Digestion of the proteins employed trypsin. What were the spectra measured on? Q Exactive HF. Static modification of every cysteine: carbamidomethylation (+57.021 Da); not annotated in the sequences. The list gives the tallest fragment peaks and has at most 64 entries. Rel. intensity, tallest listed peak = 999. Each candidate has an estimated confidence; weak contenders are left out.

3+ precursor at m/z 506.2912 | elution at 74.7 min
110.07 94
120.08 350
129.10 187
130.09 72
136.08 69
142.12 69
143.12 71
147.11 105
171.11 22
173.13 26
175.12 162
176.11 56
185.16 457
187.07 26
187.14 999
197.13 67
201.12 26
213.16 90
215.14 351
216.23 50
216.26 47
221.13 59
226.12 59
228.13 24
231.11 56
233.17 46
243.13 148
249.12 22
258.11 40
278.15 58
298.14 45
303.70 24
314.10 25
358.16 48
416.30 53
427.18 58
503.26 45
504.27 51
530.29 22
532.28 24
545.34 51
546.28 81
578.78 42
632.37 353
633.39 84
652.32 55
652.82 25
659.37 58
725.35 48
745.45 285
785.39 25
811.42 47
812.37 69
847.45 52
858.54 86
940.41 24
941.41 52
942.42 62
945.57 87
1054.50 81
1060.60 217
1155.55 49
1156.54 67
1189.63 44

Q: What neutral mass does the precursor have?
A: The neutral mass is 1515.852 Da, from (m/z − 1.00728) × 3.

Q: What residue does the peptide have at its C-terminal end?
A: Arginine (R).

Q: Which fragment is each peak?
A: {"y1 +R": 175.12, "y3 +IK": 416.30, "y4 +E": 545.34, "y5 +S": 632.37, "y6 +I": 745.45, "y7 +L": 858.54, "y8 +S": 945.57, "y9 +D": 1060.60, "y10 +E": 1189.63, "b2 +TI": 215.14, "b2-H2O": 197.13, "a2": 187.14, "int(SL-CO)": 173.13, "int(SL)": 201.12, "int(LE)": 243.13, "int(LED)": 358.16}

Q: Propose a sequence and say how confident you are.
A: {"TILEDSLISEIKR": 0.99}

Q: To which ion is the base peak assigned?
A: Identity of m/z 187.14: a2 - the first 2 residues (TI), charge 1+, minus CO.

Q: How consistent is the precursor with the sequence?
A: Expected m/z 506.2909; deviation +0.6 ppm.

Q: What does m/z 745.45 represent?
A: mz=745.45; ion=y6; description=the last 6 residues (ISEIKR), charge 1+

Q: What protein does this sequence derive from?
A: Glutamate synthase large subunit (gltB, A0AAX1K0V6), residues 109 to 121 (shared; other genes: 1).